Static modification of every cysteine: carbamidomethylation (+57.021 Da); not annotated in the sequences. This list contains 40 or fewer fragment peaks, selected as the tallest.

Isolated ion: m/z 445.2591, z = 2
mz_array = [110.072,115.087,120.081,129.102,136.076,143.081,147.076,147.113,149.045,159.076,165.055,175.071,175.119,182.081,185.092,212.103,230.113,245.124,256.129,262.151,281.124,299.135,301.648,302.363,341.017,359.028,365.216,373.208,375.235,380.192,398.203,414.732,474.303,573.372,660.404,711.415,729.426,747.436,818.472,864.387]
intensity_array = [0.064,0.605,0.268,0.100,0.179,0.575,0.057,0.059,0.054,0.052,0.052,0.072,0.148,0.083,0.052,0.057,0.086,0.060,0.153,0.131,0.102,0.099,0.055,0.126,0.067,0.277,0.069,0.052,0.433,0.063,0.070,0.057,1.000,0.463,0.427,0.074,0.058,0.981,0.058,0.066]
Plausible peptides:
1. AASSVVISR (high)
Modified residues: none | Monoisotopic mass: 888.5029 Da | Intensity explained: 74% | Bonds covered: 8 of 8 | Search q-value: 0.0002 | From protein: UDP-N-acetylglucosamine--N-acetylmuramyl-(pentapeptide) pyrophosphoryl-undecaprenol N-acetylglucosamine transferase (murG, Q5ZXC4) | Residues: 253-261 | Taxon: Legionella pneumophila | Precursor neutral mass: 888.504 Da | Peptide ends: one end was not made by the enzyme | Residues whose order the peaks leave open: none
Annotation: y1 175.12, y2 262.15, y3 375.24, y4 474.30, y5 573.37, y6 660.40, y7 747.44, y8 818.47, b2 143.08, b3 230.11, y2-NH3 245.12, y7-H2O 729.43, y7-H2O^2 365.22, b3-H2O 212.10, b4-H2O 299.14, b5-H2O 398.20, a2 115.09, SS-CO internal 147.08, AS internal 159.08, SS internal 175.07, SSVV internal 373.21

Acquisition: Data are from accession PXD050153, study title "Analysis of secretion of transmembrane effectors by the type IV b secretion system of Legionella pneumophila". The biological material was derived from Legionella pneumophila. Digestion protease: trypsin. Tandem mass spectra were obtained on Q Exactive by means of HCD fragmentation.